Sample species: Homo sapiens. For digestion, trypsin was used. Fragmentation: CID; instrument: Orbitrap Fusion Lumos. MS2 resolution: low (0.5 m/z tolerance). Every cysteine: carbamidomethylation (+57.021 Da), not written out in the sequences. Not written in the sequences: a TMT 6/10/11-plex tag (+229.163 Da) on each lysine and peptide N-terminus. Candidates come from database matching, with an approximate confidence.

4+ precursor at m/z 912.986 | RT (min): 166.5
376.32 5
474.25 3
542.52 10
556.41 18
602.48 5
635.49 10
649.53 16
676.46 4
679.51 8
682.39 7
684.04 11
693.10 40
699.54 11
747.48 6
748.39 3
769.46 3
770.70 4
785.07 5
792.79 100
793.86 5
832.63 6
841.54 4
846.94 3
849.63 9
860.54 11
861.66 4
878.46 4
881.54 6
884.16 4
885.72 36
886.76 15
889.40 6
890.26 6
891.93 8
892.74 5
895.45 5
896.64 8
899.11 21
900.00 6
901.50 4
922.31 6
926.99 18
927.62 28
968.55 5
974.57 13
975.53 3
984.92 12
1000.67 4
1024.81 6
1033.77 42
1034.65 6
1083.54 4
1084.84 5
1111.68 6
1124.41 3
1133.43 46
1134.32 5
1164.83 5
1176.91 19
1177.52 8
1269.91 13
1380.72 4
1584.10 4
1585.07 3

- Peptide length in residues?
  28 residues.

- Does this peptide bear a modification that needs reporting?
  None.

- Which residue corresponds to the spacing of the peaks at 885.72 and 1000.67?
  That is a gap of 114.95, so it matches aspartate (D) (residue mass 115.03).

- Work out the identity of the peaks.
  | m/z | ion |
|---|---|
| 792.79 | y_10++ |
| 1133.43 | y_17++ |
| 1033.77 | b_18++ |
| 693.10 | b_11++ |
| 885.72 | y_6 |
| 927.62 | b_16++ |
| 899.11 | b_15++ |
| 1176.91 | y_18++ |
| 556.41 | b_9++ |
| 649.53 | b_10++ |
| 886.76 | y_6 iso1 |
| 1269.91 | y_19++ |
| 974.57 | b_8 |
| 984.92 | y_14++ |
| 860.54 | b_6 |
| 684.04 | b_11-H2O++ |
| 679.51 | y_8++ |
| 747.48 | b_5 |
| 1111.68 | b_9 |
| 602.48 | y_3 |
| 376.32 | y_1 |
| 1084.84 | y_16++ |
| 1000.67 | y_7 |
| 770.70 | y_5-H2O |
| 861.66 | b_6 iso1 |
| 1584.10 | y_10 |
| 676.46 | b_4 |
| 975.53 | b_8 iso1 |
| 748.39 | b_5 iso1 |
| 474.25 | b_2 |
| 1585.07 | y_10 iso1 |

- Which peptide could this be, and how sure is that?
  DEAMAIGGHWSPSLDGPDPEKDPSVLIK
Probability: 0.99
Other candidates: none close

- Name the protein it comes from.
  Cell division cycle and apoptosis regulator protein 1 (CCAR1, Q8IX12), residues 495 to 522.

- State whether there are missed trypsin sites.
  The number of missed sites is 1: after K21.